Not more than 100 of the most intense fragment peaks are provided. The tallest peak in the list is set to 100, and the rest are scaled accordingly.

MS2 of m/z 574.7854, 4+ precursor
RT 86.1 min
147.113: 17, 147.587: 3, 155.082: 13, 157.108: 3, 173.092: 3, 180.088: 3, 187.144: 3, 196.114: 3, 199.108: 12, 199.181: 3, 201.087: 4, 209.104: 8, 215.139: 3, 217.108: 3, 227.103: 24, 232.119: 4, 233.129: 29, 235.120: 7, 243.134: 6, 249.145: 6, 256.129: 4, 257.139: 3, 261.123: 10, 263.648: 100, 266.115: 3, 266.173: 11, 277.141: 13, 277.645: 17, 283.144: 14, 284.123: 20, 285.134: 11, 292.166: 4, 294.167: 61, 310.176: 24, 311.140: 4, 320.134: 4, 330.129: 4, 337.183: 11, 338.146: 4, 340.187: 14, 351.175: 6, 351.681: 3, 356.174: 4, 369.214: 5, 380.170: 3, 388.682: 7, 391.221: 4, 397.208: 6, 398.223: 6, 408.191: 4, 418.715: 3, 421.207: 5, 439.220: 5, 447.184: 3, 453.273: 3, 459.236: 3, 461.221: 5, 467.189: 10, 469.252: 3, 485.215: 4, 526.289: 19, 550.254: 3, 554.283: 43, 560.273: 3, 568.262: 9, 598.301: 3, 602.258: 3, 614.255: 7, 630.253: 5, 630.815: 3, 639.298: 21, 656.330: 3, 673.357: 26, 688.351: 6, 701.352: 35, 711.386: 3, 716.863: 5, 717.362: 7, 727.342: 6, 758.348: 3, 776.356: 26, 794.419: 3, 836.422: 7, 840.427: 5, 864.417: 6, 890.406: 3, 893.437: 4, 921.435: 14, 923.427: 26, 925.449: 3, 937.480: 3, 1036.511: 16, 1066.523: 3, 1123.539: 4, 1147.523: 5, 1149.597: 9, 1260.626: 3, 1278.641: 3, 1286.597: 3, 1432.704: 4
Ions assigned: y(1) +K at 147.113, y(2) +Y at 310.176, y(3) +E at 439.220, y(4) +E at 568.262, y(5) +A at 639.298, y(6) +H at 776.356, y(6)²⁺ at 388.682, y(7) +F at 923.427, y(8) +L at 1036.511, y(9) +L at 1149.597, y(10) +E at 1278.641, y(11)²⁺ +P at 688.351, y(11)³⁺ at 459.236, y(12) +G at 1432.704, y(12)²⁺ at 716.863, b(2) +RH at 294.167, b(2)²⁺ at 147.587, b(3) +P at 391.221, b(3)²⁺ at 196.114, b(4) +Y at 554.283, b(4)²⁺ at 277.645, b(5) +F at 701.352, b(5)²⁺ at 351.175, b(6) +Y at 864.417, b(7) +G at 921.435, b(7)²⁺ at 461.221, b(9) +PE at 1147.523, b(10) +L at 1260.626, b(10)²⁺ at 630.815, y(2)-H2O at 292.166, y(3)-H2O at 421.207, y(4)-H2O at 550.254, y(6)-H2O at 758.348, y(6)-NH3²⁺ at 380.170, b(2)-NH3 at 277.141, a(2) at 266.173, a(4) at 526.289, a(5) at 673.357, a(6) at 836.422, a(7) at 893.437, int. GP at 155.082, int. AE-CO at 173.092, int. PE-CO at 199.108, int. AE at 201.087, int. HA at 209.104, int. EL-CO at 215.139, int. PE at 227.103, int. PY-CO at 233.129, int. HP at 235.120, int. EL at 243.134, int. FH-CO at 257.139, int. PY at 261.123, int. GPE-H2O at 266.115, int. YF-CO at 283.144, int. GPE at 284.123, int. FH at 285.134, int. YF at 311.140, int. HAE-H2O at 320.134, int. AEE at 330.129, int. HAE at 338.146, int. PEL at 340.187, int. FHA at 356.174, int. GPEL at 397.208, int. PYF at 408.191, int. PELL at 453.273, int. HAEE at 467.189, int. FHAE at 485.215, y(12)²⁺+i at 717.362
Top candidate: RHPYFYGPELLFHAEEYK
Estimated probability: 0.99
Not ruled out: none close
Modified residues: none
Molecular formula: C111H150N26O28
Calculated monoisotopic mass: 2295.1113 Da
Share of listed intensity explained: 77%
Cleavages seen: 16 of 17
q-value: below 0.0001
Protein: Albumin (ALB, P35747)
Residues the ladder does not order: R1-H2

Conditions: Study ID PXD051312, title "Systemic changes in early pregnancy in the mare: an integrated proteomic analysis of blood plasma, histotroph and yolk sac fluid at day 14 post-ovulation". Sample from Equus caballus. Enzymatic digestion was performed using trypsin. Fragmentation = HCD.